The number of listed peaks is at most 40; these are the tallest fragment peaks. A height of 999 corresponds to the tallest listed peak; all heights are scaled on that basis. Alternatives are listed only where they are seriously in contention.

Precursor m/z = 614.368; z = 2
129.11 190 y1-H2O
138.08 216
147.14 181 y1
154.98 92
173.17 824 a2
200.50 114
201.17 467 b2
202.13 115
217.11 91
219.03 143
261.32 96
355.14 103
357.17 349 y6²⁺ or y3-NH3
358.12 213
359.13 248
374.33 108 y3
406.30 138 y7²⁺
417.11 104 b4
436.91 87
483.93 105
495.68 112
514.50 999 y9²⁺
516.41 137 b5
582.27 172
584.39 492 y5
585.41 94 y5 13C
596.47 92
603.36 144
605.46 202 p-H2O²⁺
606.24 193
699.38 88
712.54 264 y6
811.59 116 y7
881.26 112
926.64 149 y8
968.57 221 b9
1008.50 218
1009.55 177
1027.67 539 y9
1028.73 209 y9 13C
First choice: TVTDVKPLNLK
ID confidence: 0.99
Modified residues: none | Monoisotopic mass: 1226.7234 Da | Share of listed intensity explained: 66% | Precursor neutral mass: 1226.721 Da

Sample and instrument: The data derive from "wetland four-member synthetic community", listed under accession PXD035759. Conditions of this sample: organism: Ruminiclostridium cellulolyticum + Desulfovibrio vulgaris + Methanospirillum hungatei + Methanosaeta concilii; strain: H10 + Hildenborough + JF-1 + GP6; material: cells (quad-culture cell pellet); medium: modified VM medium with 10 g/L cellulose. Peptides were produced with trypsin as the protease. Peptides were fragmented with HCD and the spectra were recorded on LTQ Orbitrap Elite. Fragment m/z values are accurate only to about 0.5.